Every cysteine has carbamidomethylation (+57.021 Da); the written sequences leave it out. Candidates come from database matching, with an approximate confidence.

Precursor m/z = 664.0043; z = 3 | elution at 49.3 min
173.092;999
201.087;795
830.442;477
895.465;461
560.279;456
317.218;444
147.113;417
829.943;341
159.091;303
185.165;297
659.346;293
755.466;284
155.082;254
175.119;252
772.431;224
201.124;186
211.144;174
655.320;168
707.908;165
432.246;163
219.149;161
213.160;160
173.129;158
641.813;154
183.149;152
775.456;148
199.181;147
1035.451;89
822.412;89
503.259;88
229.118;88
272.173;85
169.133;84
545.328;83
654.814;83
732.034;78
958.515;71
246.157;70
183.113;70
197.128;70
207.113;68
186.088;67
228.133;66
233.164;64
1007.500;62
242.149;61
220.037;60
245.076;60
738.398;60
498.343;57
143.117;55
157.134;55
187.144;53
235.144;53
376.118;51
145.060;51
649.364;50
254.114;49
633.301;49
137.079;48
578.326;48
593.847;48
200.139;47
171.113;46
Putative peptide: AEMDEVERFQPLLDGLK
P(correct): 0.99
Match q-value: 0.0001
Protein match: Protein diaphanous homolog 1 (DIAPH1, O60610)
Order taken from the database: A1-E2, V6-E7, R8-Q10, P11-L12, G15-L16
Labelled peaks:
173.092;999 (a2)
201.087;795 (b2)
830.442;477 (y14++ isotope)
895.465;461 (y15++)
560.279;456 (none)
317.218;444 (y3)
147.113;417 (y1)
829.943;341 (y14++)
159.091;303 (none)
185.165;297 (none)
659.346;293 (none)
755.466;284 (y7)
155.082;254 (none)
175.119;252 (none)
772.431;224 (y13++)
201.124;186 (int(EV-CO))
211.144;174 (int(PL))
655.320;168 (none)
707.908;165 (y12++)
432.246;163 (y4)
219.149;161 (none)
213.160;160 (none)
173.129;158 (none)
641.813;154 (none)
183.149;152 (int(PL-CO))
775.456;148 (none)
199.181;147 (none)
1035.451;89 (none)
822.412;89 (none)
503.259;88 (none)
229.118;88 (int(EV))
272.173;85 (none)
169.133;84 (none)
545.328;83 (y5)
654.814;83 (none)
732.034;78 (none)
958.515;71 (none)
246.157;70 (none)
183.113;70 (none)
197.128;70 (none)
207.113;68 (none)
186.088;67 (none)
228.133;66 (none)
233.164;64 (none)
1007.500;62 (none)
242.149;61 (none)
220.037;60 (none)
245.076;60 (int(DE))
738.398;60 (none)
498.343;57 (none)
143.117;55 (int(GL-CO))
157.134;55 (none)
187.144;53 (none)
235.144;53 (none)
376.118;51 (int(EMD))
145.060;51 (none)
649.364;50 (y11-H2O++)
254.114;49 (none)
633.301;49 (none)
137.079;48 (none)
578.326;48 (none)
593.847;48 (y10++)
200.139;47 (none)
171.113;46 (int(GL))

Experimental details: Source species: Homo sapiens. Recorded for this sample: strain: M9-ENL1; material: cell lysate; extract: neutravidin pull-down with biotinylated micheliolide probe. Proteins were cut into peptides with trypsin. Fragmentation: HCD; instrument: Q Exactive Plus.